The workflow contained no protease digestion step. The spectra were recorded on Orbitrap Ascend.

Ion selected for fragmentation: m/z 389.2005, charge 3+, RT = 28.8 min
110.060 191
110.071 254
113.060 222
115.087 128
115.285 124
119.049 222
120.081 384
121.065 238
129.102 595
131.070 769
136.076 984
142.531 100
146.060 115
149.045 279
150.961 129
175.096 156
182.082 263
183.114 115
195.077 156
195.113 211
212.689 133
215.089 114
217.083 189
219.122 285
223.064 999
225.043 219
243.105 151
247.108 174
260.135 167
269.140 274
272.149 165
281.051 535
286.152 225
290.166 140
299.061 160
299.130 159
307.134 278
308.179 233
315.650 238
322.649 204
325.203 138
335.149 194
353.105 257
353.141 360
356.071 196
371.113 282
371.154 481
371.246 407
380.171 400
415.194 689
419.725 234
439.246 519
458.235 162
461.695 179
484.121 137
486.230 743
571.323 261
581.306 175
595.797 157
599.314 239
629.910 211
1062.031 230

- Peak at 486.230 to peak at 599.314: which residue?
  The peaks are 113.084 apart, matching leucine or isoleucine (L/I) with residue mass 113.084.

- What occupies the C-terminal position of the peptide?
  Tyrosine, Y.

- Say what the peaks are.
  m/z 136.076: immonium Y
m/z 486.230: b4
m/z 415.194: b3
m/z 182.082: y1
m/z 571.323: a5
m/z 599.314: b5
m/z 419.725: b7-H2O²⁺
m/z 286.152: b2
m/z 581.306: b5-H2O
m/z 458.235: a4

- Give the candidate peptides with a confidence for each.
  REEAIKEQY
Confidence: 0.98
Other candidates: none found

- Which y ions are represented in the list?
  y1.

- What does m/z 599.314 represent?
  The ion b5 gives the peak at m/z 599.314; it corresponds to the first 5 residues (REEAI), charge 1+.